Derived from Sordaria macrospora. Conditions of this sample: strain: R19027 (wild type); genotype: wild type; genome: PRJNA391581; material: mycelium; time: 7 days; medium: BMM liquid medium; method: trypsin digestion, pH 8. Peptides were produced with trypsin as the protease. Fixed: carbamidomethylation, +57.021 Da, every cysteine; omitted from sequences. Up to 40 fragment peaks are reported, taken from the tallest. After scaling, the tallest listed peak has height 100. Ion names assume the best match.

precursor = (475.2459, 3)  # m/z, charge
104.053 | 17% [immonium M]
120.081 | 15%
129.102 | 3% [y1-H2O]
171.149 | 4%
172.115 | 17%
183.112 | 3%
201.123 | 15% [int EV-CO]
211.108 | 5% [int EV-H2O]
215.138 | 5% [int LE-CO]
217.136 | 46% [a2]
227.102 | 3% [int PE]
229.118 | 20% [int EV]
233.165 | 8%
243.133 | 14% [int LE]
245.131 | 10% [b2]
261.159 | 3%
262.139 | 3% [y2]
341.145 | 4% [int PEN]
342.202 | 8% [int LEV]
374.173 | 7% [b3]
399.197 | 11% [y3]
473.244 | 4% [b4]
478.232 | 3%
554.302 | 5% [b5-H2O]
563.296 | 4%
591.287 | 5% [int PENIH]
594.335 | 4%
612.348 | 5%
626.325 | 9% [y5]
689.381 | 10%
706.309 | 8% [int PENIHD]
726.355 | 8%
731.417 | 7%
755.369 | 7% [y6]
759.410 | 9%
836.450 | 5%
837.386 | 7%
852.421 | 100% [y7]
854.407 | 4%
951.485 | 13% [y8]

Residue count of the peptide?
Length: 12 residues.

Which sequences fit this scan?
1. MLEVVPENIHDK	near certain